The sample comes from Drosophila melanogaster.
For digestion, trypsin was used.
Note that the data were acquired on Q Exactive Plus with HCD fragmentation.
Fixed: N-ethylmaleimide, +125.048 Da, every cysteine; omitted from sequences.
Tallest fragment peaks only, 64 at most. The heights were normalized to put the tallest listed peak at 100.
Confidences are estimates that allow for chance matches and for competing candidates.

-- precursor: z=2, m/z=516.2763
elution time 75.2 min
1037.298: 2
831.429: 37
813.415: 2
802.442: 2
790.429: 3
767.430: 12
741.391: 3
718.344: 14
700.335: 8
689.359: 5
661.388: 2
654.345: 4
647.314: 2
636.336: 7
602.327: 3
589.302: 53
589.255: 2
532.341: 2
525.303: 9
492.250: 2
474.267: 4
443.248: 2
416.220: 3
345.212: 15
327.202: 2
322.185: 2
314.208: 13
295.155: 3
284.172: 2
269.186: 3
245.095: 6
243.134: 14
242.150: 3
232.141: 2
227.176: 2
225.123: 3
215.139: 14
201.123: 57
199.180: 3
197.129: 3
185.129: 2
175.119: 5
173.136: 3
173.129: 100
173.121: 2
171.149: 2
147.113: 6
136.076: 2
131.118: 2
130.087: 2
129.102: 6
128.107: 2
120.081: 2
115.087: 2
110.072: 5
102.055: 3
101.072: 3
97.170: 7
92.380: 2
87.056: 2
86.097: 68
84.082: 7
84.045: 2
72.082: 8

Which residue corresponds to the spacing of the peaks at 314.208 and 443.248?
Gap of 129.040 observed, consistent with residue mass 129.043 for glutamate (E).

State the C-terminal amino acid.
K, lysine.

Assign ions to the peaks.
y1 +K at 147.113, y3 +PT at 345.212, y4 +M(ox) at 492.250, y5 +P at 589.302, y5(2+) at 295.155, y6 +E at 718.344, y7 +L at 831.429, y7(2+) at 416.220, b2 +SL at 201.123, b3 +L at 314.208, b4 +E at 443.248, y1-18 at 129.102, y1-17 at 130.087, y3-18 at 327.202, y5-64 at 525.303, y6-64 at 654.345, y6-18 at 700.335, y7-64 at 767.430, y7-18 at 813.415, a2 at 173.129, int LL-28 at 199.180, int LE-28 at 215.139, int LE-18 at 225.123, int LL at 227.176, int LE at 243.134, int PM(ox) at 245.095, imm E-18 at 84.045, imm K-17 at 84.082, imm L/I at 86.097, imm E at 102.055

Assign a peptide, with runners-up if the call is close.
SLLEPM(ox)PTK - 0.99